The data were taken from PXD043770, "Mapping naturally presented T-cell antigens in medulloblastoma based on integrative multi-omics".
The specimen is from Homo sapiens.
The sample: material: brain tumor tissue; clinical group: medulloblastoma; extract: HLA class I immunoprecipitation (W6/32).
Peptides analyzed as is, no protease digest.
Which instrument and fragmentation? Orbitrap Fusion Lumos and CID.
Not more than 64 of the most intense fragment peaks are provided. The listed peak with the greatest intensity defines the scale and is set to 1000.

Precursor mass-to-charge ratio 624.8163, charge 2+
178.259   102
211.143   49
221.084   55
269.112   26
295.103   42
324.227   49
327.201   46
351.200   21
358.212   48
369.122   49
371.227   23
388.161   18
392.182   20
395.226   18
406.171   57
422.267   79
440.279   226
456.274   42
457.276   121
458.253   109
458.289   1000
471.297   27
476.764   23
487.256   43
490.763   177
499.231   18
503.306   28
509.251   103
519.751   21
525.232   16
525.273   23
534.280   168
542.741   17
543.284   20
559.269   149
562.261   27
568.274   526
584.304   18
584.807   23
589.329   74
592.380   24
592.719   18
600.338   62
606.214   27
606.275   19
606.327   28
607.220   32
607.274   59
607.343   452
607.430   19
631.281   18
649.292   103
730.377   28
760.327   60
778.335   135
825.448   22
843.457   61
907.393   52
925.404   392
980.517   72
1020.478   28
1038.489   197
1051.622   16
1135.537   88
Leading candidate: IPIFESGVHSY
Confidence: 99%
Other candidates: -
Modified residues: none | Molecular formula: C59H85N13O17 | Calculated mass: 1247.6186 Da | Cleavages seen: 9 of 10 | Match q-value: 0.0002 | From protein: Protein crumbs homolog 2 (CRB2, Q5IJ48) | Protein positions: 412-422 | Precursor neutral mass: 1247.618 Da | Order taken from the database: G7-V8
Labelled peaks:
269.112	y2
406.171	y3
562.261	y5
649.292	y6
778.335	y7
925.404	y8
1038.489	y9
519.751	y9++
1135.537	y10
568.274	y10++
211.143	b2
324.227	b3
471.297	b4
600.338	b5
843.457	b8
980.517	b9
490.763	b9++
534.280	b10++
388.161	y3-H2O
631.281	y6-H2O
760.327	y7-H2O
907.393	y8-H2O
1020.478	y9-H2O
559.269	y10-H2O++
825.448	b8-H2O
525.273	b10-H2O++
358.212	internal-PIF
487.256	internal-PIFE